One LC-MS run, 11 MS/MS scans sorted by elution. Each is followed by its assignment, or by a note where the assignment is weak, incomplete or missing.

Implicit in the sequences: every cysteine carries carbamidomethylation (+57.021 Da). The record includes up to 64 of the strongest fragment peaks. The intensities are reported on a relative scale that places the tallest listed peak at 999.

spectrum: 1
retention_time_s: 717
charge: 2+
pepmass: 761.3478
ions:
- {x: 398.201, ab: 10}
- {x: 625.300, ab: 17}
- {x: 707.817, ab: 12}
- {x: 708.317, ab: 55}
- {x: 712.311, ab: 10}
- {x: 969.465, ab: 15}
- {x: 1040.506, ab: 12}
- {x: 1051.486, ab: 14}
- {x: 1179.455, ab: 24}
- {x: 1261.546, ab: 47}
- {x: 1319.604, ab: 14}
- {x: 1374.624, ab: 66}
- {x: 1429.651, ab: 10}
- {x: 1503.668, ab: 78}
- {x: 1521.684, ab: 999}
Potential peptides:
* DSAHAAQEQSVHIE - 0.90
Peak identities: 398.201 is y3+; 969.465 is y8+; 1040.506 is y9+; 1261.546 is b12+; 1319.604 is y12+; 1374.624 is b13+; 1521.684 is prec+

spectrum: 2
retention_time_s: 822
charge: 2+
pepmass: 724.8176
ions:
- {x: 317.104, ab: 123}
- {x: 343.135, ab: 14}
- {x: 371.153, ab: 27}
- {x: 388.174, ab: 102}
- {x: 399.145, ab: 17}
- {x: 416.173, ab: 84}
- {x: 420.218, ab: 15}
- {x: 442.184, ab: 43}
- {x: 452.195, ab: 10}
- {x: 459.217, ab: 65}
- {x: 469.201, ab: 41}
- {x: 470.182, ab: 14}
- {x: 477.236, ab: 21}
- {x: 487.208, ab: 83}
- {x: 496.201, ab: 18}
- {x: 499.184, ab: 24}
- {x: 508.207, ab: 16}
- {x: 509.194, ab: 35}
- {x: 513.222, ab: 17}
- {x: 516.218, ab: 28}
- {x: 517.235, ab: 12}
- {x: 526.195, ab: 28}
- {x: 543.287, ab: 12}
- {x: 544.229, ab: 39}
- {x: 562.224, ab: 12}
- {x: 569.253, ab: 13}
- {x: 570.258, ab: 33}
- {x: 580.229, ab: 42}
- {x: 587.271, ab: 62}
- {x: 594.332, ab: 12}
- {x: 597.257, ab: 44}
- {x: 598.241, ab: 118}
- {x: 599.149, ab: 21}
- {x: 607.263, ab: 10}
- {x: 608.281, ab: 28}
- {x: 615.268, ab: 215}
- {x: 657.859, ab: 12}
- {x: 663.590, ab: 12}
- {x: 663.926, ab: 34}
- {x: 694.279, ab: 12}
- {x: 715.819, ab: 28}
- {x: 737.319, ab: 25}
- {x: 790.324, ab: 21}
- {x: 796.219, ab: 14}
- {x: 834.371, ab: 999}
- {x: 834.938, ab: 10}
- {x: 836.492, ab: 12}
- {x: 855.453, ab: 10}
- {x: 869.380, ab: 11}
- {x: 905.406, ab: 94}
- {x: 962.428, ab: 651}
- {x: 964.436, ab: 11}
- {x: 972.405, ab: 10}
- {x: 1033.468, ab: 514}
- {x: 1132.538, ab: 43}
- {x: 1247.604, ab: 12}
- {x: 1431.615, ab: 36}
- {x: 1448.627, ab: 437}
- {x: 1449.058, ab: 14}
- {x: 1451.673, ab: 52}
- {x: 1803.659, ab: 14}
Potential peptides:
* SNDVAGAPEMGSTGR - 0.99
Peak identities: 317.104 is b3+; 399.145 is b4-NH3+; 416.173 is b4+; 420.218 is y4+; 459.217 is a5+; 469.201 is b5-H2O+; 470.182 is b5-NH3+; 477.236 is y5+; 487.208 is b5+; 517.235 is y11++; 544.229 is b6+; 587.271 is a7+; 597.257 is b7-H2O+; 598.241 is b7-NH3+; 608.281 is y6+; 615.268 is b7+; 715.819 is prec-H2O++; 737.319 is y7+; 834.371 is y8+; 905.406 is y9+; 962.428 is y10+; 972.405 is b10+; 1033.468 is y11+; 1132.538 is y12+; 1448.627 is prec+

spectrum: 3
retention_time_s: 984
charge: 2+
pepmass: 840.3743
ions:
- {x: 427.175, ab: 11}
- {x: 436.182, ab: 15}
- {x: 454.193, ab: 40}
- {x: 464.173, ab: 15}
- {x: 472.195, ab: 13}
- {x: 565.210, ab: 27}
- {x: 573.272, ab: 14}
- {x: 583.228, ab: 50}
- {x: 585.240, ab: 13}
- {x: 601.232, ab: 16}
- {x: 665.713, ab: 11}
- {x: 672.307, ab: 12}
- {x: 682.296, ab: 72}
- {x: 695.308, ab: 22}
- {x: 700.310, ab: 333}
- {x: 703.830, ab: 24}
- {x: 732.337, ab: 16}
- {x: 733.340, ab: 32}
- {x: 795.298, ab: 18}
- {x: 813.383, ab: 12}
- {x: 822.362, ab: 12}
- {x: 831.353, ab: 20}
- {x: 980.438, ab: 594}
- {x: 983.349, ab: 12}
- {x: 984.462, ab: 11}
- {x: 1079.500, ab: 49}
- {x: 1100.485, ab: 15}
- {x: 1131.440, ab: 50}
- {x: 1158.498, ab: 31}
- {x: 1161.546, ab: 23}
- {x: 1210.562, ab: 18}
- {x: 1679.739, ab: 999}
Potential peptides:
* ESGPTEVPSTDGYNAR - 0.90
Peak identities: 454.193 is b5-H2O+; 472.195 is b5+; 583.228 is b6-H2O+; 601.232 is b6+; 682.296 is b7-H2O+; 695.308 is y6+; 700.310 is b7+; 703.830 is y13++; 732.337 is y14++; 831.353 is prec-H2O++; 980.438 is y9+; 1079.500 is y10+; 1100.485 is b11+; 1679.739 is prec+

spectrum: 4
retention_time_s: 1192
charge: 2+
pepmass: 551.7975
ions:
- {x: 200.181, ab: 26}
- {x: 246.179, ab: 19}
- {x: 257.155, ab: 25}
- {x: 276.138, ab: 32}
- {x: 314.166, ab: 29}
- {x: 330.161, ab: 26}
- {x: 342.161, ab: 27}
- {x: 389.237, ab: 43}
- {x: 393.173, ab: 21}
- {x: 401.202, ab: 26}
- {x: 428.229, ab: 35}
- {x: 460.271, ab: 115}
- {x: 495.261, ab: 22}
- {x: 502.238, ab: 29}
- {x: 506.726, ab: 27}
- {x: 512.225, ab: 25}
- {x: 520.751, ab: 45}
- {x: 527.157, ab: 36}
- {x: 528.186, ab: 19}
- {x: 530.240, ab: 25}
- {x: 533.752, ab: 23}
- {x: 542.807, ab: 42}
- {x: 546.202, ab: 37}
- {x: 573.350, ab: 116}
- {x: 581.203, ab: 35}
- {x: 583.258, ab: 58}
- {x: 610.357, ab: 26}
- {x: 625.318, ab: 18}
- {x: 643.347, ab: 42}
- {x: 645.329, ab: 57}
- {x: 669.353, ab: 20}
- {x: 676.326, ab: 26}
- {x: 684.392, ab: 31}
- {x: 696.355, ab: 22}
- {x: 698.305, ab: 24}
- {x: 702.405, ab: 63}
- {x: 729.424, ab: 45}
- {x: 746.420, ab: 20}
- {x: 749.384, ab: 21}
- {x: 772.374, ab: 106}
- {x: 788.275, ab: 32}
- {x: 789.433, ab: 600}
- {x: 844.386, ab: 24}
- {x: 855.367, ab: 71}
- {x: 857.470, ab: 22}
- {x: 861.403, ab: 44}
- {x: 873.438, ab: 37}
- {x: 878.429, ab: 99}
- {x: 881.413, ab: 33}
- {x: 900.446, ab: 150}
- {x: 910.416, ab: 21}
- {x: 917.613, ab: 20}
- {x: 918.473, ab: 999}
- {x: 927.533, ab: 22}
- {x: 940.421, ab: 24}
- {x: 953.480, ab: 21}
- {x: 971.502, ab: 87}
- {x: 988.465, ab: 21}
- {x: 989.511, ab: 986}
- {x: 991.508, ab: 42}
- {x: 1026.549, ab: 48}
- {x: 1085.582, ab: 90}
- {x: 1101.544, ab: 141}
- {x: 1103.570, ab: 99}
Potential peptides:
* IAESELALEK - 0.99
Peak identities: 314.166 is b3+; 389.237 is y3+; 401.202 is b4+; 460.271 is y4+; 495.261 is y9++; 512.225 is b5-H2O+; 530.240 is b5+; 542.807 is prec-H2O++; 573.350 is y5+; 625.318 is b6-H2O+; 684.392 is y6-H2O+; 696.355 is b7-H2O+; 702.405 is y6+; 789.433 is y7+; 900.446 is y8-H2O+; 918.473 is y8+; 971.502 is y9-H2O+; 989.511 is y9+

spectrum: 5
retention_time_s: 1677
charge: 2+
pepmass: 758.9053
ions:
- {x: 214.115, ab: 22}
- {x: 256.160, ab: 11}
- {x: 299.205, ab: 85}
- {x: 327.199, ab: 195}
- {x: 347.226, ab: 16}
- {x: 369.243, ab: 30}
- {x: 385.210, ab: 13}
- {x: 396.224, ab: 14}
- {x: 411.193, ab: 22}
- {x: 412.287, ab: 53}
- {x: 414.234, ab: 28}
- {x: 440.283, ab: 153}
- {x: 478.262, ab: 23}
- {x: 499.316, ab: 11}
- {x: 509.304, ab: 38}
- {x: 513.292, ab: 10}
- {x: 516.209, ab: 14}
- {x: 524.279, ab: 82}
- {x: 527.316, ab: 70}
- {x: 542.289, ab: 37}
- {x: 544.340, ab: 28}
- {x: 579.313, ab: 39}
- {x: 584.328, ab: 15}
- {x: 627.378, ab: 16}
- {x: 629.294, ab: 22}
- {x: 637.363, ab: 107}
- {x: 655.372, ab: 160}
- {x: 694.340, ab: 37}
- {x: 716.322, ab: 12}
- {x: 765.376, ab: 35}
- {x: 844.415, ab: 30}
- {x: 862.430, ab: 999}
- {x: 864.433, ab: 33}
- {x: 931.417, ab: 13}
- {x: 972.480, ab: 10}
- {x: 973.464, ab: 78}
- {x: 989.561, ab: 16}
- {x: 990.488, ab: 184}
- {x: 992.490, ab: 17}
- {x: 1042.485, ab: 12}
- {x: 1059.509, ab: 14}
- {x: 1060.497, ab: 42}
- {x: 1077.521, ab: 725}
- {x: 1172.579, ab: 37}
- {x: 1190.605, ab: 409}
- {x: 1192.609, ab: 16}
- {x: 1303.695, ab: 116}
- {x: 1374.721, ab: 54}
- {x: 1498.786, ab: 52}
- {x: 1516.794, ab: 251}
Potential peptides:
* AAAIISQPADTMLSK - 0.99
Peak identities: 214.115 is b3+; 299.205 is a4+; 327.199 is b4+; 347.226 is y3+; 412.287 is a5+; 440.283 is b5+; 478.262 is y4+; 509.304 is b6-H2O+; 516.209 is int. PADTM; 527.316 is b6+; 579.313 is y5+; 627.378 is a7+; 629.294 is int. PADTML; 637.363 is b7-H2O+; 655.372 is b7+; 694.340 is y6+; 765.376 is y7+; 844.415 is y8-H2O+; 862.430 is y8+; 972.480 is y9-H2O+; 973.464 is y9-NH3+; 990.488 is y9+; 1059.509 is y10-H2O+; 1060.497 is y10-NH3+; 1077.521 is y10+; 1172.579 is y11-H2O+; 1190.605 is y11+; 1303.695 is y12+; 1374.721 is y13+; 1516.794 is prec+

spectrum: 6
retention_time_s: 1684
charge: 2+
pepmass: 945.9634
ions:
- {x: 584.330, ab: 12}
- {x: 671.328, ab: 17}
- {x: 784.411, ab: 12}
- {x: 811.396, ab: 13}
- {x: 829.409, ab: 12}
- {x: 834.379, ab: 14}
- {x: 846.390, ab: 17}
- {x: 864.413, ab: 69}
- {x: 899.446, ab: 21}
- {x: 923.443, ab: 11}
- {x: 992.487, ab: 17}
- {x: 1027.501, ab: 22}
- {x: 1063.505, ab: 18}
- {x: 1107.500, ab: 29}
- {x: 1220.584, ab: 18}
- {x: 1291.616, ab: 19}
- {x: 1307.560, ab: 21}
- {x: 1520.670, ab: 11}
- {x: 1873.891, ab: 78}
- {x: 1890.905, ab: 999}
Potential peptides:
* LGSDNLALDQPGGSEPIAH - 0.90
Peak identities: 671.328 is b7+; 784.411 is b8+; 846.390 is y9-H2O+; 864.413 is y9+; 899.446 is b9+; 992.487 is y10+; 1027.501 is b10+; 1107.500 is y11+; 1220.584 is y12+; 1291.616 is y13+; 1890.905 is prec+

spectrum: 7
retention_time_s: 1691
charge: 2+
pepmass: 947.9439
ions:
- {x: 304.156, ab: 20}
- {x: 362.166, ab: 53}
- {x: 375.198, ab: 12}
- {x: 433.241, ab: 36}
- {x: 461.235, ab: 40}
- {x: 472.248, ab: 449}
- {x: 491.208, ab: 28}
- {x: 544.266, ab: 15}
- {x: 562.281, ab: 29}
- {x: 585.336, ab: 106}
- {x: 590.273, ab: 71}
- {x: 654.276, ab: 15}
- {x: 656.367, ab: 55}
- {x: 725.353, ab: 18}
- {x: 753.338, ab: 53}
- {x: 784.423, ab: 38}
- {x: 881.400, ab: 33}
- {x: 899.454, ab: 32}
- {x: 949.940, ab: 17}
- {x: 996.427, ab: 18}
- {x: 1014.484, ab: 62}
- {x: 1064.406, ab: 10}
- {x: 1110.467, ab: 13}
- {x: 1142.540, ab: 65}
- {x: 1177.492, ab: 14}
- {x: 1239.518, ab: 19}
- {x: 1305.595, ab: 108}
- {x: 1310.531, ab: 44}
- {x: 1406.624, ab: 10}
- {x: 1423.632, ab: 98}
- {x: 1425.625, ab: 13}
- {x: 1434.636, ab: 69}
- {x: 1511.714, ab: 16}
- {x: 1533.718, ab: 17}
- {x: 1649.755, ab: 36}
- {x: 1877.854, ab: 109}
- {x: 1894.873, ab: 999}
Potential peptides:
* FVDVEYQDDQALPAER - 0.99
Peak identities: 304.156 is y2+; 362.166 is b3+; 375.198 is y3+; 433.241 is a4+; 461.235 is b4+; 472.248 is y4+; 562.281 is a5+; 585.336 is y5+; 590.273 is b5+; 656.367 is y6+; 753.338 is b6+; 784.423 is y7+; 881.400 is b7+; 899.454 is y8+; 996.427 is b8+; 1014.484 is y9+; 1142.540 is y10+; 1239.518 is b10+; 1305.595 is y11+; 1310.531 is b11+; 1406.624 is b12-NH3+; 1423.632 is b12+; 1434.636 is y12+; 1533.718 is y13+; 1894.873 is prec+

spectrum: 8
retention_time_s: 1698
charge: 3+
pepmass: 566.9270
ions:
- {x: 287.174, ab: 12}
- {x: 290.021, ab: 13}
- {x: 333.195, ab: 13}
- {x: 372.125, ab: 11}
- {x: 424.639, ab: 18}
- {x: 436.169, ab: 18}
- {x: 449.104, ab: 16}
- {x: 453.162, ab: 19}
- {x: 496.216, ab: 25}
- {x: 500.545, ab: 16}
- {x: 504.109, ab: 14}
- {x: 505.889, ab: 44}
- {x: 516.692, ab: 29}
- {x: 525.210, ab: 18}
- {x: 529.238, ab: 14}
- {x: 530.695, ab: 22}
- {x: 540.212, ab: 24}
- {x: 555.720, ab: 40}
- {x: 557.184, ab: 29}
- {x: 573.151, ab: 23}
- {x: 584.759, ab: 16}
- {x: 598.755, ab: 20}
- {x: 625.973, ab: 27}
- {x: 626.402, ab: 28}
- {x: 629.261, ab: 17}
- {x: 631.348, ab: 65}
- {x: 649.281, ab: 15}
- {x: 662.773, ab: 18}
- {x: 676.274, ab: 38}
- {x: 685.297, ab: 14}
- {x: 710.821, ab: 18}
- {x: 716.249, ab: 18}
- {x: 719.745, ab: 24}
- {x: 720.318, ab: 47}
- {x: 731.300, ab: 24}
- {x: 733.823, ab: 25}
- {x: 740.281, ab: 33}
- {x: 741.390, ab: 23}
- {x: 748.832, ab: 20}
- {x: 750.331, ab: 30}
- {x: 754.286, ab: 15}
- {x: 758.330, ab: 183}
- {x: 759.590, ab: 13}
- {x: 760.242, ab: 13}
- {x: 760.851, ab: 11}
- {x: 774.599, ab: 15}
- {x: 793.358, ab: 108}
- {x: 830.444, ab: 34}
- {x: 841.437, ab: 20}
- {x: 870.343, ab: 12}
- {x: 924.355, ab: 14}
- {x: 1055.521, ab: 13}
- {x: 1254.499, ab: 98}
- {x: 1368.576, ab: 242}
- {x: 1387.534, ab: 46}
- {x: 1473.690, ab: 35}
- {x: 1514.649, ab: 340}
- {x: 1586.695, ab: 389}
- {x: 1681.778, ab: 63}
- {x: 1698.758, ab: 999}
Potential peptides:
* IAFLENQAQQLQSR plus an iron(III) ion in place of three protons (+52.911 Da), site not determined - 0.40
Peak identities: 631.348 is y5+; 741.390 is y6-H2O+; 830.444 is y7+; 1055.521 is y9-NH3+; 1254.499 is y10+; 1514.649 is y12+

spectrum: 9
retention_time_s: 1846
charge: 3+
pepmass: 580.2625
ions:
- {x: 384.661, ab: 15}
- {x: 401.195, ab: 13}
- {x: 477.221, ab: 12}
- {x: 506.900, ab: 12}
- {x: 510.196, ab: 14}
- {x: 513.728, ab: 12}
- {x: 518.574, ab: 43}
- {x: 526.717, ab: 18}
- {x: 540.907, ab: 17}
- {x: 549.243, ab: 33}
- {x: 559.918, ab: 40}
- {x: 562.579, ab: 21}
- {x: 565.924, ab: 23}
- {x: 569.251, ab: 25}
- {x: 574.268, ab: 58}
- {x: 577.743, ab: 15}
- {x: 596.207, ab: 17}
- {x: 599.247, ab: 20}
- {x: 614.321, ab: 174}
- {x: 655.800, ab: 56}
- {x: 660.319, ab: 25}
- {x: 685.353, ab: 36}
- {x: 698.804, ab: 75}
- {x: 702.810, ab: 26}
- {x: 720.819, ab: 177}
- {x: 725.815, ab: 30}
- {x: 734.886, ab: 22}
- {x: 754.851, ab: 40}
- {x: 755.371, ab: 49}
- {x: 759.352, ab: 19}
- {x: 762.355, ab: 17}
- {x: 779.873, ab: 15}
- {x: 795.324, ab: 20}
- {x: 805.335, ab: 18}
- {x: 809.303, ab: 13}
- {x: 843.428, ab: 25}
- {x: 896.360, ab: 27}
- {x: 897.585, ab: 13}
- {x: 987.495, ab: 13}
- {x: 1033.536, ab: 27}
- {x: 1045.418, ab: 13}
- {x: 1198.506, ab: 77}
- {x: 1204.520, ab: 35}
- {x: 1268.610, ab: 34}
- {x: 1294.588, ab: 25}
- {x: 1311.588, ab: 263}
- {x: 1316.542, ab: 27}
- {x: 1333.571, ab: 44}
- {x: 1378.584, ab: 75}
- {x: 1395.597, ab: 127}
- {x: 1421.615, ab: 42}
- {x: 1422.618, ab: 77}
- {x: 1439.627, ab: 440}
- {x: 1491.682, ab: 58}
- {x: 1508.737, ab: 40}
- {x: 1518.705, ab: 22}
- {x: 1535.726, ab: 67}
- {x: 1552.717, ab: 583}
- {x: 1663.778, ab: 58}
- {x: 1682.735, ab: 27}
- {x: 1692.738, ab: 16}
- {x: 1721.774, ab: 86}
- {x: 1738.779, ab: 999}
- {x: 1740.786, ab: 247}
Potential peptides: unidentified

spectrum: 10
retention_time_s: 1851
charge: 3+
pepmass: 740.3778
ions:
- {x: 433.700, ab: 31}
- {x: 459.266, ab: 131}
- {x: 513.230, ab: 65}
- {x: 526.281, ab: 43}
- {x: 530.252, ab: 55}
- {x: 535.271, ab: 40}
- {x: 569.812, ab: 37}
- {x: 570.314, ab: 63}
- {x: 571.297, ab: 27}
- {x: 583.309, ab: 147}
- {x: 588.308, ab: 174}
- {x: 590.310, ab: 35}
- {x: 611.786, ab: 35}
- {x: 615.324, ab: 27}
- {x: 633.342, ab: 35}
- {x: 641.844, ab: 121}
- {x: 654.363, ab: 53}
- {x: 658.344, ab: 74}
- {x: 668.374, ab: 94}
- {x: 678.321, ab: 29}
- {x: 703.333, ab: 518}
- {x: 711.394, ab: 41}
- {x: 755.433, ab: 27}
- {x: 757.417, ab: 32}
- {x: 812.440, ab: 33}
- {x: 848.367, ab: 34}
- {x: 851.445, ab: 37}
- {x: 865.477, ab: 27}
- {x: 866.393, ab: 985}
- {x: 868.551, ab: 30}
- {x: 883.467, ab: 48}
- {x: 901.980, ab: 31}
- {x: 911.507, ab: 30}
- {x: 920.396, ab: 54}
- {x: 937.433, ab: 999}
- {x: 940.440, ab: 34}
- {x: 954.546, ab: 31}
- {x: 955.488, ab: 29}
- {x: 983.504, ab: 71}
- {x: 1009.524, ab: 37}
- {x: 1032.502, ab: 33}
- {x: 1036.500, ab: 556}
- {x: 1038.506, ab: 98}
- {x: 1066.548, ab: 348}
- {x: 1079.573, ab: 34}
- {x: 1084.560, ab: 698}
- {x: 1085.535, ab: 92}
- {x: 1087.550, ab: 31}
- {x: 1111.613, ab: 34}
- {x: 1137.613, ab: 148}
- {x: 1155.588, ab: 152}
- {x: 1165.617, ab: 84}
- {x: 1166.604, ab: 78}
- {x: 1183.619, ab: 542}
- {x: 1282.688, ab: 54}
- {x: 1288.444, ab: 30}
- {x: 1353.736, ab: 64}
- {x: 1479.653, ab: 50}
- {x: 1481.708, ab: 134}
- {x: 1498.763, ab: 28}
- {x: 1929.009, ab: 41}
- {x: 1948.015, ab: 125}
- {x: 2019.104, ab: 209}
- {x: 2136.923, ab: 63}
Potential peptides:
* SNAGSLKPLDTVVAYDEGNLR - 0.99
Peak identities: 433.700 is y7++; 459.266 is y4+; 513.230 is b6-NH3+; 526.281 is int. PLDTV; 530.252 is b6+; 583.309 is b12-H2O++; 588.308 is y5+; 633.342 is b13-NH3++; 641.844 is b13++; 658.344 is b7+; 703.333 is y6+; 851.445 is b9-NH3+; 866.393 is y7+; 901.980 is y16++; 920.396 is y8-NH3+; 937.433 is y8+; 983.504 is b10+; 1009.524 is y19++; 1036.500 is y9+; 1066.548 is y20++; 1084.560 is b11+; 1165.617 is b12-H2O+; 1166.604 is b12-NH3+; 1183.619 is b12+; 1282.688 is b13+; 1353.736 is b14+; 1498.763 is b15-H2O+; 1929.009 is y18-H2O+

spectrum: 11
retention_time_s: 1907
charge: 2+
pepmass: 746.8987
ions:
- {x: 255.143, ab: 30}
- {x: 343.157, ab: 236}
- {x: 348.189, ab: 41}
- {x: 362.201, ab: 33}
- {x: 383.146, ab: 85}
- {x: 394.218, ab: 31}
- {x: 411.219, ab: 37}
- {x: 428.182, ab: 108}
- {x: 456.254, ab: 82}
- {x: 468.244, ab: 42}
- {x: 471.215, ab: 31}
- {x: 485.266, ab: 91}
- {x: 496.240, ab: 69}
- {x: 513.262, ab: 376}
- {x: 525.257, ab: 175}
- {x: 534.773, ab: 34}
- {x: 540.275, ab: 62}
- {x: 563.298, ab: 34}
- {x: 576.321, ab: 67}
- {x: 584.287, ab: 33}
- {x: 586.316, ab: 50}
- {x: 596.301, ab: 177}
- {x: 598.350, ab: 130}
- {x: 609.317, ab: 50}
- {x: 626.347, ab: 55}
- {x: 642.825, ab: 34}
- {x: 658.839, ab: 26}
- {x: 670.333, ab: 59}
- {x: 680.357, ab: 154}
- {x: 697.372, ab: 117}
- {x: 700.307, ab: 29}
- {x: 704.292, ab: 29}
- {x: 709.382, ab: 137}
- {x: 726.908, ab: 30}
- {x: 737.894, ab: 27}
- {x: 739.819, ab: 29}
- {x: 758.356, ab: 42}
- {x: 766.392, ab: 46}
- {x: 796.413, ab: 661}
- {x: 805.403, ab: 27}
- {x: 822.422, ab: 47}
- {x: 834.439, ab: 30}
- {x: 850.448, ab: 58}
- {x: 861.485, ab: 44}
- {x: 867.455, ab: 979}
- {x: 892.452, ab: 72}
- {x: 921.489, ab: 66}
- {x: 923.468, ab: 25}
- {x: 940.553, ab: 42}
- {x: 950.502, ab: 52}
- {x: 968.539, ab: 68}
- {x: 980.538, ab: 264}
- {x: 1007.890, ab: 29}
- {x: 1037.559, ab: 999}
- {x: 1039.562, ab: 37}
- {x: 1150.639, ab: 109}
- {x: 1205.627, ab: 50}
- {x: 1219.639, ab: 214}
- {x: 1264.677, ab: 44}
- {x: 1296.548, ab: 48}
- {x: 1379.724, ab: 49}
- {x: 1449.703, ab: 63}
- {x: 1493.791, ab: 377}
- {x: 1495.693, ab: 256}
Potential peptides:
* IN[Deamidated]NLGIASLAYNTK - 0.90
* INN[Deamidated]LGIASLAYNTK - 0.05
The site of the modification is ambiguous.
Peak identities for the leading candidate: 343.157 is b3+; 348.189 is int. LAY; 362.201 is y3+; 485.266 is a5+; 496.240 is b5-NH3+; 513.262 is b5+; 525.257 is y4+; 596.301 is y5+; 598.350 is a6+; 609.317 is b6-NH3+; 626.347 is b6+; 680.357 is b7-NH3+; 697.372 is b7+; 709.382 is y6+; 737.894 is prec-H2O++; 766.392 is b8-H2O+; 796.413 is y7+; 867.455 is y8+; 968.539 is b10+; 980.538 is y9+; 1037.559 is y10+; 1150.639 is y11+; 1264.677 is y12+; 1379.724 is y13+

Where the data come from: The sample comes from Periconia digitata. Experimental condition: strain: Y3 (CNCM I-4278); material: mycelium. The digest was prepared with trypsin. Analysis was carried out on timsTOF Pro.